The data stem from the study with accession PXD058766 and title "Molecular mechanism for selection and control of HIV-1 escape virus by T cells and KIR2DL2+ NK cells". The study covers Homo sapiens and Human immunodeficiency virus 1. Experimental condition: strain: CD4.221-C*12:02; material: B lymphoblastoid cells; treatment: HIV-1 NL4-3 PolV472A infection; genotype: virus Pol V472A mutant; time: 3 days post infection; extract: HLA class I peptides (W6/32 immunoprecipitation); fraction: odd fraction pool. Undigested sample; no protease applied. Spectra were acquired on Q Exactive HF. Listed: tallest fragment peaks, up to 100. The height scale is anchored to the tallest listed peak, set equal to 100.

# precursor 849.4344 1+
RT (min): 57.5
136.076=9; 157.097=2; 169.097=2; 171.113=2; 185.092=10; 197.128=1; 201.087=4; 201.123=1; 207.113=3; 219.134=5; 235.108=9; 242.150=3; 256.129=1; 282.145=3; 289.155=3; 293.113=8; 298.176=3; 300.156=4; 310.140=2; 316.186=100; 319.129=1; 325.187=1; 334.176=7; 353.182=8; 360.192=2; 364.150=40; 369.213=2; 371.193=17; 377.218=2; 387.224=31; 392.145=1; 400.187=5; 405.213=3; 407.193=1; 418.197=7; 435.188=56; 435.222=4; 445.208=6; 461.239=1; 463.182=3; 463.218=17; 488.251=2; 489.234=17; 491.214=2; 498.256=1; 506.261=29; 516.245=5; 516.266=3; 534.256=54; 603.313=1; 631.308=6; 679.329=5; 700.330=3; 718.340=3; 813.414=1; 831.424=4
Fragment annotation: 219.13 is y2 | 316.19 is y3 | 387.22 is y4 | 516.27 is y5 | 679.33 is y6 | 171.11 is b2 | 334.18 is b3 | 463.22 is b4 | 534.26 is b5 | 631.31 is b6 | 718.34 is b7 | 201.12 is y2-H2O | 298.18 is y3-H2O | 369.21 is y4-H2O | 498.26 is y5-H2O | 445.21 is b4-H2O | 516.25 is b5-H2O | 700.33 is b7-H2O | 435.22 is a4 | 506.26 is a5 | 603.31 is a6 | 831.42 is precursor-H2O | 157.10 is int. PS-CO | 169.10 is int. AP | 185.09 is int. PS | 201.09 is int. EA | 207.11 is int. AY-CO | 235.11 is int. AY | 256.13 is int. APS | 293.11 is int. YE | 364.15 is int. AYE | 435.19 is int. AYEA | 136.08 is Imm-Y
ID: VAYEAPSL [0.99]
Formula: C39H60N8O13
Theoretical neutral mass: 848.4280 Da
Error: -1.0 ppm
Share of listed intensity explained: 83%
Bond coverage: 6 of 7
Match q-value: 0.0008
Order not fixed by the main ion series: V1-A2